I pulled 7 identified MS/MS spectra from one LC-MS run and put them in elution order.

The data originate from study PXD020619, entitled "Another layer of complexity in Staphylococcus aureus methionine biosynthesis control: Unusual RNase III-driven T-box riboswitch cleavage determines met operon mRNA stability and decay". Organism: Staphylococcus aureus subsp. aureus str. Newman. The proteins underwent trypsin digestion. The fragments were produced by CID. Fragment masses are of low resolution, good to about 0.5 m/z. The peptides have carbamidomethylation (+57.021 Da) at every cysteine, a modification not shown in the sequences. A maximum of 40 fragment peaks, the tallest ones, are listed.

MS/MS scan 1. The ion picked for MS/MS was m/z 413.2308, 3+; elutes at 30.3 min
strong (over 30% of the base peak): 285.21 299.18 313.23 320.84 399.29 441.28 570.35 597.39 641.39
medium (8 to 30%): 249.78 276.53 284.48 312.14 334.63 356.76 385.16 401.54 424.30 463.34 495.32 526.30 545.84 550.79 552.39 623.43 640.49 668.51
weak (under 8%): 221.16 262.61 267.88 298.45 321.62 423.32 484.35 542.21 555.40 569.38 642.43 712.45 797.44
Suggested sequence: FK(+8)EIAAEQGTK(+8)
Probability: 0.99
Not ruled out: none found
Molecular formula: C42[13C]12H88N10[15N]4O18; Precursor error: +1.7 ppm; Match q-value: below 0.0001; Observed mass: 1236.671 Da
Peaks accounted for: y4++ (221.16) | b5++ (299.18) | y3 (313.23) | b6++ (334.63) | y7++ (356.76) | b7++ (399.29) | y4-H2O (423.32) | y4-NH3 (424.30) | y4 (441.28) | b8++ (463.34) | b4 (526.30) | b10++ (542.21) | y10++ (545.84) | y5 (570.35) | b5 (597.39) | y6 (641.39) | y6 iso1 (642.43) | b6 (668.51) | y7 (712.45) | b7 (797.44)

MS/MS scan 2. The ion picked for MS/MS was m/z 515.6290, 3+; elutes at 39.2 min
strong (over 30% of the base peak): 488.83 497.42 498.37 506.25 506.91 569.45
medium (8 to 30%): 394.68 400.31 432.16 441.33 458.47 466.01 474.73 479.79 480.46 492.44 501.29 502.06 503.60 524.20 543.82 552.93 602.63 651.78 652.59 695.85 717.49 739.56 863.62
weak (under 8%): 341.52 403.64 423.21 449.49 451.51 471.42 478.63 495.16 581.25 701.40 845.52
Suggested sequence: K(+8)GAAIGAGTAGLAGGAASK(+8)
Probability: 0.99
Not ruled out: none found
Molecular formula: C52[13C]12H113N17[15N]4O22; Precursor error: -0.1 ppm; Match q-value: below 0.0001; Organism: Staphylococcus aureus; Observed mass: 1543.865 Da
Peaks accounted for: y5 (441.33) | b5 (449.49) | b12++ (488.83) | y6 (498.37) | b14++ (552.93) | y7 (569.45) | b17++ (652.59) | b9-H2O (717.49) | y9 (739.56) | b11-H2O (845.52) | b11 (863.62)

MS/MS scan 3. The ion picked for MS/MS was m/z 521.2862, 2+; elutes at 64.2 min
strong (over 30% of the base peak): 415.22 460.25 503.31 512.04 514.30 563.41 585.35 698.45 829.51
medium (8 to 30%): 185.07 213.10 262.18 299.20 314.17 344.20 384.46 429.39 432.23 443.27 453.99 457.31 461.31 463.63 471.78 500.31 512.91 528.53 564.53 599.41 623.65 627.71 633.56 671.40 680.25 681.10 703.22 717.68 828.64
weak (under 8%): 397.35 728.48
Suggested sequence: VLMIAAEER(+10)
Probability: 0.99
Not ruled out: none found
Molecular formula: C38[13C]6H78N8[15N]4O14S; Precursor error: +1.4 ppm; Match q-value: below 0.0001; Organism: Staphylococcus aureus; Observed mass: 1040.558 Da
Peaks accounted for: y1 or a2 (185.07) | b2 (213.10) | y2 (314.17) | b3 (344.20) | y7++ (415.22) | y3 (443.27) | b4 (457.31) | y8++ (471.78) | parent-H2O++ (512.04) | y4 (514.30) | y5 (585.35) | b6 (599.41) | y6 (698.45) | b7 (728.48) | y7 (829.51)

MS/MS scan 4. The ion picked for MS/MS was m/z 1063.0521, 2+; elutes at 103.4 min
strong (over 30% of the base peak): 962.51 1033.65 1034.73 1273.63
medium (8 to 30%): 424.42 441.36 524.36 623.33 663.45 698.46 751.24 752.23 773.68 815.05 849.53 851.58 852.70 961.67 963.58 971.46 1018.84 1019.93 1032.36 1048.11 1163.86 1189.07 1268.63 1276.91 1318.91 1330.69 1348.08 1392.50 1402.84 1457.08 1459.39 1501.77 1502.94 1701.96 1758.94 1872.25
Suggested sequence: SYMDR(+10)GELVPDEVTVGIVK(+8)
Probability: 0.99
Not ruled out: none found
Molecular formula: C80[13C]12H151N17[15N]6O31S; Precursor error: +0.2 ppm; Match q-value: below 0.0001; Organism: Staphylococcus aureus; Observed mass: 2124.090 Da
Peaks accounted for: y4 (424.42) | b5 (663.45) | y15++ (815.05) | b7 (849.53) | b15++ (851.58) | y8 (852.70) | b8 (962.51) | b8 iso1 (963.58) | y18++ (1019.93) | a9 (1033.65) | y11 (1163.86) | b11 (1273.63) | y12 (1276.91) | b12 (1402.84) | b13 (1501.77) | b13 iso1 (1502.94) | b15 (1701.96) | b16 (1758.94) | b17 (1872.25)

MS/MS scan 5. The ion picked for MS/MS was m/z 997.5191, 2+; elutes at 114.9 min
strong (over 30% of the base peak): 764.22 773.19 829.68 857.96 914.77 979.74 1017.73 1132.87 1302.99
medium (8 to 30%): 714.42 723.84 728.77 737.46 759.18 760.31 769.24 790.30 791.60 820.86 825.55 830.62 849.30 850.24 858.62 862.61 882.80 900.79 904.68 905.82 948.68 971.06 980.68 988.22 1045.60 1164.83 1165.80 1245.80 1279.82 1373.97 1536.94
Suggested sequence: NDDLYAGIDLINNK(+8)LER(+10)
Probability: 0.99
Not ruled out: none found
Molecular formula: C73[13C]12H138N18[15N]6O30; Precursor error: +0.1 ppm; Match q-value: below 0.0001; Organism: Staphylococcus aureus; Observed mass: 1993.024 Da
Peaks accounted for: y13++ (769.24) | y6 (791.60) | y14++ (825.55) | b8 (862.61) | y7 (904.68) | b16++ (905.82) | y8 (1017.73) | y9 (1132.87) | y10 (1245.80) | y11 (1302.99) | y12 (1373.97) | y13 (1536.94)

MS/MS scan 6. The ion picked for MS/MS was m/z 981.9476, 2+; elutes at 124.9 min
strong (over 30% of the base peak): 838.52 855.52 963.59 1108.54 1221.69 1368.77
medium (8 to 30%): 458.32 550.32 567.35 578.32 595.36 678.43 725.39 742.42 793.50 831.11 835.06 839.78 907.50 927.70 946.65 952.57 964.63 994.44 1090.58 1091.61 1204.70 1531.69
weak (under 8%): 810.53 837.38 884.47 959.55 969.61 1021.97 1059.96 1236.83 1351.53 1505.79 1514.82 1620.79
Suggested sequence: GNIFYFINSNDGYDASR(+10)
Probability: 0.99
Not ruled out: none found
Molecular formula: C81[13C]6H121N19[15N]4O29; Precursor error: +1.2 ppm; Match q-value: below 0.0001; Organism: Staphylococcus aureus; Observed mass: 1961.881 Da
Peaks accounted for: y4 (458.32) | a5 (567.35) | b5-NH3 (578.32) | b5 (595.36) | y6 (678.43) | b6-NH3 (725.39) | b6 (742.42) | y7 (793.50) | y14-H2O++ (831.11) | b7-H2O (837.38) | b7-NH3 (838.52) | b7 (855.52) | y8 (907.50) | b8-NH3 (952.57) | b8 (969.61) | y9 (994.44) | y10-H2O (1090.58) | y10-NH3 (1091.61) | y10 (1108.54) | y11 (1221.69) | y12-NH3 (1351.53) | y12 (1368.77) | b13 (1505.79) | y13-NH3 (1514.82) | y13 (1531.69) | b14 (1620.79)

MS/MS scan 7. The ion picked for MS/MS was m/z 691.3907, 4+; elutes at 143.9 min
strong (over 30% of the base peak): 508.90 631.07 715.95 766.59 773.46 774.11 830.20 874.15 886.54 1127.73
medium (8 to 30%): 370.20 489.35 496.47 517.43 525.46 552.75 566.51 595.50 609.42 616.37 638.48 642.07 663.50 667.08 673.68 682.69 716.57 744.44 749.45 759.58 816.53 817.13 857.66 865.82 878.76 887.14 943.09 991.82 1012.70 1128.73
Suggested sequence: EK(+8)EGLLTVLILDGLEDPHNLGSILR(+10)
Probability: 0.90
Not ruled out: none found
Molecular formula: C110[13C]12H206N26[15N]6O39; Precursor error: -0.3 ppm; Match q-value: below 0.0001; Organism: Staphylococcus aureus; Observed mass: 2761.534 Da
Peaks accounted for: b9++ (496.47) | y9++ (508.90) | b10++ (552.75) | y10++ (566.51) | b11++ (609.42) | y11++ (631.07) | b12++ (667.08) | y13++ (715.95) | y14++ (773.46) | b15++ (816.53) | y15++ (830.20) | b16++ (874.15) | y24+++ or b8 (878.76) | y16++ (886.54) | y17++ (943.09)